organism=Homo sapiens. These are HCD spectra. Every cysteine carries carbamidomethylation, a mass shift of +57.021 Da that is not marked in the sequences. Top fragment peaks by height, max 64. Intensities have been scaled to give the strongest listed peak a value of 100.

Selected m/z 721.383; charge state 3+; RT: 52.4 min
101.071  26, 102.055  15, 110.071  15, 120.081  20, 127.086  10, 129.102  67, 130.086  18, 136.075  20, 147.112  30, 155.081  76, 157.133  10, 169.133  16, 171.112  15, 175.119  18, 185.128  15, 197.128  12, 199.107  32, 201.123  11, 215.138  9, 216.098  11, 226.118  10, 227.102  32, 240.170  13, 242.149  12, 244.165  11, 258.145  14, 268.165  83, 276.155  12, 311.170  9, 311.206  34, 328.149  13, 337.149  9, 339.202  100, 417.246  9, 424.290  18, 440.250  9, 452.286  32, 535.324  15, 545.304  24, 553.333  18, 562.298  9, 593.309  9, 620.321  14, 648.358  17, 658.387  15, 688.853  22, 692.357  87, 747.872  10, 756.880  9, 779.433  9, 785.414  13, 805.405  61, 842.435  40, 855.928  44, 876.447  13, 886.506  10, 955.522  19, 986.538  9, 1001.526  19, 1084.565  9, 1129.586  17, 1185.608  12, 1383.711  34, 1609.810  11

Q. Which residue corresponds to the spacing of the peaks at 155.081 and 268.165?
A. The step is 113.084; leucine or isoleucine (L/I) has residue mass 113.084 and matches it.

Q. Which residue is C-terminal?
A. Lysine [K].

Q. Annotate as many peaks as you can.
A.
  147.112 y1 +K
  276.155 y2 +E
  648.358 y6
  785.414 y7 +H
  842.435 y8 +G
  955.522 y9 +I
  1084.565 y10 +E
  1185.608 y11 +T
  593.309 y11++
  1383.711 y13 +PT
  692.357 y13++
  756.880 y14++ +E
  1609.810 y15 +P
  805.405 y15++
  855.928 y16++ +T
  155.081 b2 +PG
  268.165 b3 +L
  339.202 b4 +A
  452.286 b5 +I
  553.333 b6 +T
  779.433 b8 +PE
  129.102 y1-H2O
  130.086 y1-NH3
  258.145 y2-H2O
  747.872 y14-H2O++
  535.324 b6-H2O
  127.086 a2
  240.170 a3
  311.206 a4
  424.290 a5
  157.133 int(LA-CO)
  171.112 int(GL)
  185.128 int(LA)
  197.128 int(IT-H2O)
  199.107 int(TP)
  215.138 int(IT)
  227.102 int(PE)
  242.149 int(GLA)
  328.149 int(TPE)
  102.055 immonium E
  110.071 immonium H

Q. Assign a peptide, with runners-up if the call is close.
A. PGLAITPEPTTEIGHSTALEK
ID confidence: 99%

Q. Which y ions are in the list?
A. y1, y2, y6, y7, y8, y9, y10, y11, y13, y14, y15 and y16.

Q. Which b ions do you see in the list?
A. b2, b3, b4, b5, b6 and b8.

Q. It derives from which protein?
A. Leucine-rich repeat-containing protein 37B (LRRC37B, Q96QE4), residues 449 to 469.

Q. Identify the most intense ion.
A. The signal at m/z 339.202 is annotated b4: the first 4 residues (PGLA), charge 1+.